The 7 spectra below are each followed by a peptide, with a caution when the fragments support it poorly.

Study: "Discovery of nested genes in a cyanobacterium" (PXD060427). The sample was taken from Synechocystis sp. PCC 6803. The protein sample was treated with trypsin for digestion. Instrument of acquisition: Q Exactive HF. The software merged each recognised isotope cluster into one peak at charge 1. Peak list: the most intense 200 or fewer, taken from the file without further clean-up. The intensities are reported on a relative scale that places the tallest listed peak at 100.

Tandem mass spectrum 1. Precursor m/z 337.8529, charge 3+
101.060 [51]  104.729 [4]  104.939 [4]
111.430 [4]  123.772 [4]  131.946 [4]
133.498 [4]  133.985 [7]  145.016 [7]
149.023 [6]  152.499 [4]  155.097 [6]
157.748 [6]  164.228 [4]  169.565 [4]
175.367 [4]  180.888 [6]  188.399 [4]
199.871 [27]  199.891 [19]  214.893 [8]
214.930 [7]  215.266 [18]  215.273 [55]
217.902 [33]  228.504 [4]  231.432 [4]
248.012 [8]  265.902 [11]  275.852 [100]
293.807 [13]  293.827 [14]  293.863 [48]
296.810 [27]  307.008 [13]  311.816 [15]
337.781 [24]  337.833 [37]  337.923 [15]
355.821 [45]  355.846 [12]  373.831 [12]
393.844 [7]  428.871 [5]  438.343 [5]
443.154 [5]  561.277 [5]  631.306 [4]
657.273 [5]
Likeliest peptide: unassigned

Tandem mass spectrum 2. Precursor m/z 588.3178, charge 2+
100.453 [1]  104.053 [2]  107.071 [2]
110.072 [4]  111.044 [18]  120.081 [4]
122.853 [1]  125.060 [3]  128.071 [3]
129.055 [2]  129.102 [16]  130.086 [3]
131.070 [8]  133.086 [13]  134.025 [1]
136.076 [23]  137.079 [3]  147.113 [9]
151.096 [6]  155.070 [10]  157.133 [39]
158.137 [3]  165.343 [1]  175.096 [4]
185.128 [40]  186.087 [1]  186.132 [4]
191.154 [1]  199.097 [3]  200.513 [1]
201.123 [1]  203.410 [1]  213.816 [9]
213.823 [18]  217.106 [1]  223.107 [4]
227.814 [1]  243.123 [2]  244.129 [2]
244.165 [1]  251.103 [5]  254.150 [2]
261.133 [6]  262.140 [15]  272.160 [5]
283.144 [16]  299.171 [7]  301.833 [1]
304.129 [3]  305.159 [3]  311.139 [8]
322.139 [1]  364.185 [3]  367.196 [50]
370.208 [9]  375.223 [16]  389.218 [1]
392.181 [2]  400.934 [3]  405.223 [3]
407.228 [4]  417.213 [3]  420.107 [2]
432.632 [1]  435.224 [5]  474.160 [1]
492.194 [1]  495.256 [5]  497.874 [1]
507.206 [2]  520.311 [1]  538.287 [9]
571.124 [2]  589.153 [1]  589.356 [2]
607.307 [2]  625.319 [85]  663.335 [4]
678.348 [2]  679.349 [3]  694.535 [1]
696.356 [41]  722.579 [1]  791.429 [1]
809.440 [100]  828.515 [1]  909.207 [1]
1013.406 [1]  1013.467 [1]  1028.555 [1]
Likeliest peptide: no confident match

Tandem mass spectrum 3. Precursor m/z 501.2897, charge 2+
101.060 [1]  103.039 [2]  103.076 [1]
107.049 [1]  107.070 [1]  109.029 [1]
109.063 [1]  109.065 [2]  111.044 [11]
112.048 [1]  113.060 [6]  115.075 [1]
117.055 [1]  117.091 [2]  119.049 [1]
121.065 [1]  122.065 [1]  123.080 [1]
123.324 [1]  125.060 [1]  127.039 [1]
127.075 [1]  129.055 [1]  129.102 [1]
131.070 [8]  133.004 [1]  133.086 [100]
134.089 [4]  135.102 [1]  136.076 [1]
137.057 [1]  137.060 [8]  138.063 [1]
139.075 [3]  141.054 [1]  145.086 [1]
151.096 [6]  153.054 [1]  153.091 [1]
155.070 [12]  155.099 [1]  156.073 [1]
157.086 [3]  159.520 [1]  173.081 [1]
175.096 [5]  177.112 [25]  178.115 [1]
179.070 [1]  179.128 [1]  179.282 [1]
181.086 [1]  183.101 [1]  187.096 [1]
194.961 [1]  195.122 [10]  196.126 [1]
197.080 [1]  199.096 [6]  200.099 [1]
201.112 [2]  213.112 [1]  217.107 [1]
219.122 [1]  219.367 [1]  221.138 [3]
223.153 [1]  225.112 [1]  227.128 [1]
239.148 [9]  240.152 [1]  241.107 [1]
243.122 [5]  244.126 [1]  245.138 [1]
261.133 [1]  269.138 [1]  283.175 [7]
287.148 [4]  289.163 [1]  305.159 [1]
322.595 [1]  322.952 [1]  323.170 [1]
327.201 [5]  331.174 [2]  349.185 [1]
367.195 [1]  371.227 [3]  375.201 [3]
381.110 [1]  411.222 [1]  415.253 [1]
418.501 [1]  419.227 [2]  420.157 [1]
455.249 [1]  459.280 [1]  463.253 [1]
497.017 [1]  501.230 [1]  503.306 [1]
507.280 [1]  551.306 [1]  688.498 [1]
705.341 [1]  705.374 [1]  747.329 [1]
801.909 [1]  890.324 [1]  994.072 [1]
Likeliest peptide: unidentified

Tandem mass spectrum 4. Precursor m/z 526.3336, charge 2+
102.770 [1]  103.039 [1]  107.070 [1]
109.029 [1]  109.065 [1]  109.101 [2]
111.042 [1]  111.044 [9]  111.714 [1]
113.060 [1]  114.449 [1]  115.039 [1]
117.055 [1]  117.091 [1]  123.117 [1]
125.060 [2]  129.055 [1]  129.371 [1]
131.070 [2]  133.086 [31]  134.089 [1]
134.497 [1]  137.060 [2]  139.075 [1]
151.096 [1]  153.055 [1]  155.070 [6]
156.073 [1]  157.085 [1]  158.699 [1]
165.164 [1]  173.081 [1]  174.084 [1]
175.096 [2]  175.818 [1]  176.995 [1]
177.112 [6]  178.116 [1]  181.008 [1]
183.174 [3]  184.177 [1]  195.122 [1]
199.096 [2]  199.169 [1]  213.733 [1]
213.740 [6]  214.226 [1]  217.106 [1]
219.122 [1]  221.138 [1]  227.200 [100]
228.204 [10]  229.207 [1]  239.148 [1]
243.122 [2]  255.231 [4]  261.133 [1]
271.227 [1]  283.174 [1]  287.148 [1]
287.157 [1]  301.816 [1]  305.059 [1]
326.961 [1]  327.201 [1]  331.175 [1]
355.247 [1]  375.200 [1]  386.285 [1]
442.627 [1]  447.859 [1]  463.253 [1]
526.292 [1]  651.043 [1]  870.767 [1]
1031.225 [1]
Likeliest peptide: none found

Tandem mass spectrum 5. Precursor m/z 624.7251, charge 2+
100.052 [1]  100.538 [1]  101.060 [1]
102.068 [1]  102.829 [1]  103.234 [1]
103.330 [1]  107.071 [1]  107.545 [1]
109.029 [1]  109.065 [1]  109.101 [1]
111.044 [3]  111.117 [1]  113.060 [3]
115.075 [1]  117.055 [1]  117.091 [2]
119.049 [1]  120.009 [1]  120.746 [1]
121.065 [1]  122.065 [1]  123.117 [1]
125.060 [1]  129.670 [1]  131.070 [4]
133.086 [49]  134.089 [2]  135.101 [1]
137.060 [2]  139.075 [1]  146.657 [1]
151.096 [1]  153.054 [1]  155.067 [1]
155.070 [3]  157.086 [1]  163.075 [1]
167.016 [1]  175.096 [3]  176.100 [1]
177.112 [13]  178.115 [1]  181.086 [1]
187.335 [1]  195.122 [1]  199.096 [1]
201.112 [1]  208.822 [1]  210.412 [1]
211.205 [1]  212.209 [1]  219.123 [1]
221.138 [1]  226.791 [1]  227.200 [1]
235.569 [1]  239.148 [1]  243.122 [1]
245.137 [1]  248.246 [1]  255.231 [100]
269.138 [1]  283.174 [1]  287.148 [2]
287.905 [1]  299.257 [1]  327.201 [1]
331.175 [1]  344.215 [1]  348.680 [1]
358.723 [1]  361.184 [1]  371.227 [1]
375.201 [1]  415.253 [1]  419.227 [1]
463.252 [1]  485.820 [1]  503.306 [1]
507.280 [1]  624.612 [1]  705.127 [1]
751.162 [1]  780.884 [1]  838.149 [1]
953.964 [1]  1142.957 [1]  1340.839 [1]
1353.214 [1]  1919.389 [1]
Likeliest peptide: no peptide assigned

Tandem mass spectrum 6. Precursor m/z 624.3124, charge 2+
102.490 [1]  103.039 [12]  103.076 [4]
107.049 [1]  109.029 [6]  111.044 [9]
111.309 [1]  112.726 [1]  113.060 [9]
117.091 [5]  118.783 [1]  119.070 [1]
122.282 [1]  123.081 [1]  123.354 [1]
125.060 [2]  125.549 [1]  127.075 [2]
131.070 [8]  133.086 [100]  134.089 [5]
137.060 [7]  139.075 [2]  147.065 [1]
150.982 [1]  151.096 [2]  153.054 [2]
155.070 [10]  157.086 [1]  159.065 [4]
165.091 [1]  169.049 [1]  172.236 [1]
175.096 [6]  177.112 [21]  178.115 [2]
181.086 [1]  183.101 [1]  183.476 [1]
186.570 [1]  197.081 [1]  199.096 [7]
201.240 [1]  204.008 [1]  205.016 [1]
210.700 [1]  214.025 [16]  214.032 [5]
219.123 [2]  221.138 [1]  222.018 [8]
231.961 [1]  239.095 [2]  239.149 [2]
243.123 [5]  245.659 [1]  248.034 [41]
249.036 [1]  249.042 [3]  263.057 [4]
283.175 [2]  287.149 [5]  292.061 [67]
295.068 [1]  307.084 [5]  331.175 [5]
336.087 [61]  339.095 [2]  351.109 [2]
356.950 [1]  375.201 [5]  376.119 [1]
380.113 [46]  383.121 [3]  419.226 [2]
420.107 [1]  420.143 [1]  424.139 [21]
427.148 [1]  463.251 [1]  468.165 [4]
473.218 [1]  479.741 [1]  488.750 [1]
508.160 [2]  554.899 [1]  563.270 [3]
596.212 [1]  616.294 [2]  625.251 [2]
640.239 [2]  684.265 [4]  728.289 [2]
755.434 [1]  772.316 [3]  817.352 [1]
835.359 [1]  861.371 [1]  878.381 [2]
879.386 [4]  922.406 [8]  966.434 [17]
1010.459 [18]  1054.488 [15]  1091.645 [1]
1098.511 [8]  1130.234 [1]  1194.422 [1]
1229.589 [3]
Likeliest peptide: unknown

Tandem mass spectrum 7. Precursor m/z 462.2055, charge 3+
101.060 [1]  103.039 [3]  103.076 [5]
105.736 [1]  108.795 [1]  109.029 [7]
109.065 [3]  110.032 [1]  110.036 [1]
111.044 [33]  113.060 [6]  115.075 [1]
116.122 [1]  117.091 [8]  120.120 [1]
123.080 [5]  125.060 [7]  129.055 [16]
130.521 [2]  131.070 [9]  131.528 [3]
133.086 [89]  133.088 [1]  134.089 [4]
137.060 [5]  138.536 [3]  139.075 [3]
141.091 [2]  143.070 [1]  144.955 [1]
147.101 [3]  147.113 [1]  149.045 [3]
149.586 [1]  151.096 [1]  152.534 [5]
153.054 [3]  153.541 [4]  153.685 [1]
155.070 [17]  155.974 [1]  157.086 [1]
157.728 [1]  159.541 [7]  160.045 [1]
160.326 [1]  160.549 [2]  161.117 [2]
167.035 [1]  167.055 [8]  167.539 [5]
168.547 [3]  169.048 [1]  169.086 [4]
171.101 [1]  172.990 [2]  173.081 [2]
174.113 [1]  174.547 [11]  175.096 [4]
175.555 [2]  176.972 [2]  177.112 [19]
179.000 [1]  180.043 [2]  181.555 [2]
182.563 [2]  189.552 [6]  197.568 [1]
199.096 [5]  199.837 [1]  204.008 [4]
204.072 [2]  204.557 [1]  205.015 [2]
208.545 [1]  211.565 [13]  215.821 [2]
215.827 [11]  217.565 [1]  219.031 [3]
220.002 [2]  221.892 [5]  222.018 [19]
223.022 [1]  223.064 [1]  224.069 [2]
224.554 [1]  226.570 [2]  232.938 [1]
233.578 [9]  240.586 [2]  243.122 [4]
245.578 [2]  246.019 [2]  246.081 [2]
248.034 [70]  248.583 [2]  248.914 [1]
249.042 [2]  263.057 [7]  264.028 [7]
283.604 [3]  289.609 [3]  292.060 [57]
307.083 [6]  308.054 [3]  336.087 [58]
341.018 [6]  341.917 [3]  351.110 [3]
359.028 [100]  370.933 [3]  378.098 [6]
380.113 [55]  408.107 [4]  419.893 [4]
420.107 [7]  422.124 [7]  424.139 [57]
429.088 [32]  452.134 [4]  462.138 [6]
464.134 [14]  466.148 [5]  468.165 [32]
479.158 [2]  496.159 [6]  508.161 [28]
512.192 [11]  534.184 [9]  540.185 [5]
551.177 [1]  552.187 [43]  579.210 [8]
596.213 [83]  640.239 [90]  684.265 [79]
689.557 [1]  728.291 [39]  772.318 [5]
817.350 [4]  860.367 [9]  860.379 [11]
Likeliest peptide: unknown